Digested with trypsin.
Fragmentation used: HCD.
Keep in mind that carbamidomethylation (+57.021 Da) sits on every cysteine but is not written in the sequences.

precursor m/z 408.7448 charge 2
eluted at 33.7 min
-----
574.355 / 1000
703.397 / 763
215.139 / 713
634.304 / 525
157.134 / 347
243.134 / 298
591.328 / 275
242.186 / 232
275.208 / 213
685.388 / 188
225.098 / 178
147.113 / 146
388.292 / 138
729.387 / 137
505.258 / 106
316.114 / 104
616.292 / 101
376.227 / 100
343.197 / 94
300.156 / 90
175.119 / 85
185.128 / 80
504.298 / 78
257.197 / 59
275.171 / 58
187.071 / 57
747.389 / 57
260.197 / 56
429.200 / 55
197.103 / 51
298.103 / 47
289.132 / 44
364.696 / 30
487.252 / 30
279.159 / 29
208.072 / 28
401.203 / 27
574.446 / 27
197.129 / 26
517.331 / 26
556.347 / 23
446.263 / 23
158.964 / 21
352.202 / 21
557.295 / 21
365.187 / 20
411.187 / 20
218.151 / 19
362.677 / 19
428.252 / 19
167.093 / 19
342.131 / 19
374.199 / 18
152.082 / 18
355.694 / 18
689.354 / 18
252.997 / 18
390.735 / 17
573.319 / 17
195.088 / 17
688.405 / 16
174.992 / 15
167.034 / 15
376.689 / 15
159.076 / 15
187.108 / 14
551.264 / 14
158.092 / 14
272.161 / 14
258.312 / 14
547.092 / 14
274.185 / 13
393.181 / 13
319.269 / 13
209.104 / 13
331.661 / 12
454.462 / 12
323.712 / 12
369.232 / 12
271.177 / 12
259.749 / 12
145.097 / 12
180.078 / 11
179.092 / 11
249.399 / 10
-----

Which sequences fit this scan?
1. LEGELKK - probable
2. IEGELKK - outside chance
The I/L forms fit the peaks equally well.

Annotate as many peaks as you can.
574.355 is y5+, 703.397 is y6+, 215.139 is a2+, 243.134 is b2+, 242.186 is int LK, 275.208 is y2+, 685.388 is y6-H2O+, 147.113 is y1+, 388.292 is y3+, 316.114 is int EGE, 343.197 is y6-H2O++, 300.156 is b3+, 257.197 is y2-H2O+, 187.071 is int EG, 429.200 is b4+, 298.103 is int EGE-H2O, 401.203 is a4+, 517.331 is y4+, 556.347 is y5-H2O+, 352.202 is y6++, 411.187 is b4-H2O+, 428.252 is int GELK, 159.076 is int EG-CO, 272.161 is a3+

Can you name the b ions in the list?
b2, b3 and b4.

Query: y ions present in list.
y1, y2, y3, y4, y5 and y6.

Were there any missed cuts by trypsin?
Cleavage was missed after K6, for a total of 1.

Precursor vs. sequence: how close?
The calculated m/z equals 408.7449; accordingly, the error equals -0.3 ppm.